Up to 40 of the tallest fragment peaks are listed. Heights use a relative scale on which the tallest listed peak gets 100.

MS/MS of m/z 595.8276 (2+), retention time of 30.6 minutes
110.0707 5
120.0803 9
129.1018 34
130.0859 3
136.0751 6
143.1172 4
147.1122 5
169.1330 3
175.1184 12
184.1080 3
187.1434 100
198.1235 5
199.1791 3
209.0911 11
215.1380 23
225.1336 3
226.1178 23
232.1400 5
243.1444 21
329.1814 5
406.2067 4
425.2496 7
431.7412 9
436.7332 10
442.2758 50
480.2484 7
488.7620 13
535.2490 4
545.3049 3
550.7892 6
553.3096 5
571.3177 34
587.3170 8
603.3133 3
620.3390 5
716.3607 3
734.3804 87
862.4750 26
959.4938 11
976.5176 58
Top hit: TINKYEPLGR
Confidence: near certain
Modifications: none
Explained intensity: 80%
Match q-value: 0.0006
Neutral mass: 1189.641 Da
Cleavage: one end was not made by the enzyme
Order not fixed by the main ion series: P7-L8
Peak assignments: imm(Y) at 136.0751 | y(1) at 175.1184 | a(2) at 187.1434 | b(2) at 215.1380 | y(2) at 232.1400 | internal NK at 243.1444 | b(3) at 329.1814 | internal NKY at 406.2067 | y(4)-NH3 at 425.2496 | y(7)^2 at 431.7412 | y(4) at 442.2758 | y(8)-NH3^2 at 480.2484 | y(8)^2 at 488.7620 | internal NKYE at 535.2490 | y(9)^2 at 545.3049 | y(5)-H2O at 553.3096 | y(5) at 571.3177 | precursor-NH3^2 at 587.3170 | b(5)-NH3 at 603.3133 | b(5) at 620.3390 | y(6) at 734.3804 | y(7) at 862.4750 | y(8)-NH3 at 959.4938 | y(8) at 976.5176

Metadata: The proteins were cleaved with trypsin. Setup: Orbitrap Exploris 480, HCD.